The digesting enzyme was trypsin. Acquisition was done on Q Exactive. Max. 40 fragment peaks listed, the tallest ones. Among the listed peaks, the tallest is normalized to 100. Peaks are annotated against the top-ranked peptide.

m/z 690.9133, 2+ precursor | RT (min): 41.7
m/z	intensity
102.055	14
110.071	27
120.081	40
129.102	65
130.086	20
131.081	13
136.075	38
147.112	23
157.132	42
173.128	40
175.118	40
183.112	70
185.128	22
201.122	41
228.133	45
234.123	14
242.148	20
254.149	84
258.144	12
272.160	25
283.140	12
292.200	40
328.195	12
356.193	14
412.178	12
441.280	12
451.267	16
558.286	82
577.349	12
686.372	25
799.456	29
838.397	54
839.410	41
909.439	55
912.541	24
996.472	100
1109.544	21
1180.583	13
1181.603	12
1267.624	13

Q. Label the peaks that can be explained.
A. [(147.112, "y1"), (558.286, "y5"), (686.372, "y6"), (799.456, "y7"), (912.541, "y8"), (577.349, "y11^2+"), (228.133, "b3"), (356.193, "b5"), (129.102, "y1-H2O"), (130.086, "y1-NH3"), (258.144, "y2-H2O"), (451.267, "b6-H2O"), (328.195, "a5"), (242.148, "int GIA"), (283.140, "int PAN"), (412.178, "int PANE"), (102.055, "immonium E")]

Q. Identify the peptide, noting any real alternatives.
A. GGIAGLLLKPANEK
Confidence: almost certain
Probable co-eluting peptide: LSALSAGSNEYLR, 2+, precursor 690.86. Ions: y1 175.118, b2 201.122, b3 272.160, y7 838.397, y8 909.439, y9 996.472, y11 1180.583, y12 1267.624